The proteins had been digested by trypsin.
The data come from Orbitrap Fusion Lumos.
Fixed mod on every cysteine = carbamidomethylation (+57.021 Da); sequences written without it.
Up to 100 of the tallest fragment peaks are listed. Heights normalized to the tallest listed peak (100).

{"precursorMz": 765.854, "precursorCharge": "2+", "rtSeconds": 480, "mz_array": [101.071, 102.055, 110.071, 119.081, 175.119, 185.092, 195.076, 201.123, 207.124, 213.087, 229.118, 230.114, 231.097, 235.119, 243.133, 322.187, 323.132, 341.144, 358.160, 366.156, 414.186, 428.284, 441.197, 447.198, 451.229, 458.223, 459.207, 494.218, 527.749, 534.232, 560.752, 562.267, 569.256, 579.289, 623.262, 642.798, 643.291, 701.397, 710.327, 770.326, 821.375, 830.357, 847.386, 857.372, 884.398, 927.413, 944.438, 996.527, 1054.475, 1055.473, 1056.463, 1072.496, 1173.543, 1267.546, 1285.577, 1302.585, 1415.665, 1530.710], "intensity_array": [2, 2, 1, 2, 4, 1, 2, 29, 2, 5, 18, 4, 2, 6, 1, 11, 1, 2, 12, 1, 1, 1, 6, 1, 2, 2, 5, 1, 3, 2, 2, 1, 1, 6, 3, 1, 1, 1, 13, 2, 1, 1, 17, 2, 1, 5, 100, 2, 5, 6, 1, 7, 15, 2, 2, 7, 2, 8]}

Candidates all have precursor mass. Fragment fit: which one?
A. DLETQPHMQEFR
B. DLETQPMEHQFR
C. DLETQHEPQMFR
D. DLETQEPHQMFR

A
The matched b and y ions number 15 for A, 11 for B, 10 for C and 10 for D.

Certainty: 0.99
Ions assigned:
y7	944.438
a2	201.123
b2	229.118
y6	847.386
y9	1173.543
y5	710.327
b3	358.160
y2	322.187
y8	1072.496
y10	1302.585
y4	579.289
y8-NH3	1055.473
b4-H2O	441.197
PH internal	235.119
y7-NH3	927.413
b4	459.207
ET-H2O internal	213.087
TQ internal	230.114
y1	175.119
y8-H2O++	527.749
PHMQE internal	623.262
y3	451.229
PH-CO internal	207.124
y11	1415.665
Q immonium	101.071
PHMQEF internal	770.326
ET internal	231.097
E immonium	102.055
b7	821.375
b5-H2O	569.256
LE internal	243.133
H immonium	110.071
y10-H2O++	642.798
y6-NH3	830.357
PHM internal	366.156
QPHM internal	494.218